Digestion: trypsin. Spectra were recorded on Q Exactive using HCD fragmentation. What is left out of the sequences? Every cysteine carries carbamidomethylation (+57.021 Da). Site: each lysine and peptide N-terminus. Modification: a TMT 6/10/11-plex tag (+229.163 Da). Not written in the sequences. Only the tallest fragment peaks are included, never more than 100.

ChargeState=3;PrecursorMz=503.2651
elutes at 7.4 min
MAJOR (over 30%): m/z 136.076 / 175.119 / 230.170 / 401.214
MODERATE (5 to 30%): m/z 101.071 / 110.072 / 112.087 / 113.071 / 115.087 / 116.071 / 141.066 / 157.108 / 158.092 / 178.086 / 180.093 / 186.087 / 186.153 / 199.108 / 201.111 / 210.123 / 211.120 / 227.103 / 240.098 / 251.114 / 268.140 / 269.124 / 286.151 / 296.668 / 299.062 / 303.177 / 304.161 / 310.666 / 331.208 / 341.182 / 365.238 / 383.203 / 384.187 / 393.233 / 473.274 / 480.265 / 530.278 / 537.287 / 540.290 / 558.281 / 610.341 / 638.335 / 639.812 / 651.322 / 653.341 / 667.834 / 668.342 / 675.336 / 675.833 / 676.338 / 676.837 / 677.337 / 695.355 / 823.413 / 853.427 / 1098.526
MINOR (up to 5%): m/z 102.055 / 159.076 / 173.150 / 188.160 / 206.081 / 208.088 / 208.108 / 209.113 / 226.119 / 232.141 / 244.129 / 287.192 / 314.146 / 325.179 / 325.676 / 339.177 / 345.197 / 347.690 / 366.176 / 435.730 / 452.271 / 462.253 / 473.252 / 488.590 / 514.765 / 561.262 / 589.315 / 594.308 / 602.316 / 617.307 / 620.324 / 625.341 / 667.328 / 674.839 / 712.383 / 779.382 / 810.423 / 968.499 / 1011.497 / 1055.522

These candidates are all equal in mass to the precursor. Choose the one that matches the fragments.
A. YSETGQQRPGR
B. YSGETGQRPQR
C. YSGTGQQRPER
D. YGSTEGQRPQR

C

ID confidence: 99%
Peak labels: 175.119 y1 | 304.161 y2 | 401.214 y3 | 201.111 y3++ | 435.730 y7++ | 514.765 y9++ | 558.281 y10++ | 393.233 b1 | 480.265 b2 | 537.287 b3 | 638.335 b4 | 695.355 b5 | 823.413 b6 | 157.108 y1-H2O | 158.092 y1-NH3 | 286.151 y2-H2O | 383.203 y3-H2O | 384.187 y3-NH3 | 540.290 y4-NH3 | 668.342 y5-NH3 | 853.427 y7-NH3 | 1011.497 y9-NH3 | 1098.526 y10-NH3 | 462.253 b2-H2O | 620.324 b4-H2O | 594.308 b9-NH3++ | 365.238 a1 | 452.271 a2 | 610.341 a4 | 141.066 internal GT-H2O | 159.076 internal GT | 186.087 internal GQ | 199.108 internal PE-CO | 227.103 internal PE | 314.146 internal GQQ | 101.071 imm(Q) | 102.055 imm(E) | 112.087 imm(R-NH3) | 136.076 imm(Y) | 230.170 cleaved tag